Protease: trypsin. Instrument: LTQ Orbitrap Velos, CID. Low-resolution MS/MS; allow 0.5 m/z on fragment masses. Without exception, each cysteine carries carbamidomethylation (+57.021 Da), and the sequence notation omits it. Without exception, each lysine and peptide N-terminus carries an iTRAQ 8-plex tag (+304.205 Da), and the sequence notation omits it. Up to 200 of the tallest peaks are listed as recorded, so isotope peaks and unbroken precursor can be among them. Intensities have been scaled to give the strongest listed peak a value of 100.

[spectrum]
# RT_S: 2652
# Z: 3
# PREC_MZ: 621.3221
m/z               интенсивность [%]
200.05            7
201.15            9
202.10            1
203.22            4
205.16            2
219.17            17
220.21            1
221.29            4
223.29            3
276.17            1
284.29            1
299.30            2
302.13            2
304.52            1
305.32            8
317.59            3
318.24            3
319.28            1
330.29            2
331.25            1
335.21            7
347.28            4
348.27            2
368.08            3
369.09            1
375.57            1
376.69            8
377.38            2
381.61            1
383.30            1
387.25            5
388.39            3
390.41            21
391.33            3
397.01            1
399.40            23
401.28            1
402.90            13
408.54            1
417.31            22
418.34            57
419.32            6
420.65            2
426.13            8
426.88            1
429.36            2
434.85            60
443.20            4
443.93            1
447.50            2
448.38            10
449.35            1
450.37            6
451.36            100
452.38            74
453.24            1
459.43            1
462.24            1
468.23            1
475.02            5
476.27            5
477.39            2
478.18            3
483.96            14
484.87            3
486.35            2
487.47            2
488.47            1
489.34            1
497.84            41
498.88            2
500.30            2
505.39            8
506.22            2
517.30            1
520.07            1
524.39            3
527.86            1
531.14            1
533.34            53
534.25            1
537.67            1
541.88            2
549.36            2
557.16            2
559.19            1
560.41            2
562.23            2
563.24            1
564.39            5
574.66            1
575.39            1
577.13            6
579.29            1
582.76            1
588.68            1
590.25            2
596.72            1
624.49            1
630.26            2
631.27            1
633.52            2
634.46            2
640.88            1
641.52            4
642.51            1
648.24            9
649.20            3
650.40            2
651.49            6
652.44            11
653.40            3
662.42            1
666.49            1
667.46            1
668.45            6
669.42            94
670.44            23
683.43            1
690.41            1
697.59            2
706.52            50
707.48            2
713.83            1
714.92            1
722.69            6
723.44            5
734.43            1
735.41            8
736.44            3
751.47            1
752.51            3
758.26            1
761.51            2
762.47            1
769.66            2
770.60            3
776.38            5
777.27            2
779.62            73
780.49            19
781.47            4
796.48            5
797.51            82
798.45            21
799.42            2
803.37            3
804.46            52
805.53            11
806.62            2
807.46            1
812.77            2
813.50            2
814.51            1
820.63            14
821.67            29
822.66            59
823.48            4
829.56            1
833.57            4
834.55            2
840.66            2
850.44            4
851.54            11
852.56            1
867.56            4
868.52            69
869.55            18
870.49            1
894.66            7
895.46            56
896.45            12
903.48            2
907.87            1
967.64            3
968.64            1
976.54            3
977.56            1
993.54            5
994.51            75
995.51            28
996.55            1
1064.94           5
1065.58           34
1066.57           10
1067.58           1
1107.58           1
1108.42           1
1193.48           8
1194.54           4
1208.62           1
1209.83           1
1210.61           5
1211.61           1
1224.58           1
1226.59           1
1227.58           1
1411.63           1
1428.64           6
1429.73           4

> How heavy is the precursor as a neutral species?
Take the m/z, subtract 1.00728, multiply what remains by 3, and you get 1860.944 Da.

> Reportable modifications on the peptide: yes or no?
Affirmative: dioxidation on W9.

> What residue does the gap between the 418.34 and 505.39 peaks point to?
Spacing 87.05 -> serine (S), residue mass 87.03.

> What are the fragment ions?
335.21 is y2++, 390.41 is a1, 399.40 is y3++, 418.34 is b1, 419.32 is b1 13C, 434.85 is y4++, 448.38 is b5++, 451.36 is y1, 497.84 is b6++, 505.39 is b2, 506.22 is b2 13C, 533.34 is b7++, 564.39 is y6++, 652.44 is y2-NH3, 653.40 is y2-NH3 13C, 669.42 is y2, 670.44 is y2 13C, 706.52 is b9++, 735.41 is b4, 736.44 is b4 13C, 797.51 is y3, 798.45 is y3 13C, 851.54 is y4-NH3, 852.56 is y4-NH3 13C, 868.52 is y4, 869.55 is y4 13C, 895.46 is b5, 896.45 is b5 13C, 967.64 is y5, 968.64 is y5 13C, 976.54 is b6-H2O, 977.56 is b6-H2O 13C, 994.51 is b6, 995.51 is b6 13C, 1065.58 is b7, 1066.57 is b7 13C, 1193.48 is b8, 1194.54 is b8 13C

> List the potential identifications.
ISDDCVAQW(diox)K
Match confidence: highly likely, 90%
Alternatives: none in contention

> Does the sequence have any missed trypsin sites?
No missed cleavages.